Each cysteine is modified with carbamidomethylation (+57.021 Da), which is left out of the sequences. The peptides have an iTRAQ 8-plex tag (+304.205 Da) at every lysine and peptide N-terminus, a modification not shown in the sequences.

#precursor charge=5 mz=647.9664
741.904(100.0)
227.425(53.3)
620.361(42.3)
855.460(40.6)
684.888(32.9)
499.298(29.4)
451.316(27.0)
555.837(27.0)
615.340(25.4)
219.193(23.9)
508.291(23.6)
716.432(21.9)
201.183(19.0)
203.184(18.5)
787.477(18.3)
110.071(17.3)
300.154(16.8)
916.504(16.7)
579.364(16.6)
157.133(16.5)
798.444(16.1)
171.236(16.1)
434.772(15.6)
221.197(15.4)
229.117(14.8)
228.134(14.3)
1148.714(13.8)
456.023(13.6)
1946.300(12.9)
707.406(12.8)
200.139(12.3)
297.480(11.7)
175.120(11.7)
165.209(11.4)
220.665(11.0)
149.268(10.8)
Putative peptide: MKELEENLNIAIDVVEAHQK
Assignment confidence: 0.99
Chemical formula: C121[13C]21H239N36[15N]3O43S
Share of listed intensity explained: 68%
Cleavages seen: 16 of 19
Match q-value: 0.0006
Measured neutral mass: 3234.796 Da
Residues whose order the peaks leave open: M1-K2, A11-I12, D13-V14
Annotation: 110.071 = H immonium, 200.139 = NL-CO internal, 228.134 = NL internal, 229.117 = ID internal, 300.154 = AID internal, 434.772 = b2++, 451.316 = y1, 499.298 = b3++, 508.291 = y6++, 555.837 = b4++, 579.364 = y2, 615.340 = y8++, 620.361 = b5++, 684.888 = b6++, 707.406 = y10++, 716.432 = y3, 741.904 = b7++, 787.477 = y4, 798.444 = b8++, 855.460 = b9++, 916.504 = y5

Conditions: Sample from Capra hircus. Experimental condition: strain: Anhui white goat; material: ovary; itraq mix: prepubertal and pubertal ovaries. The digesting enzyme was trypsin. These spectra were measured on Q Exactive HF.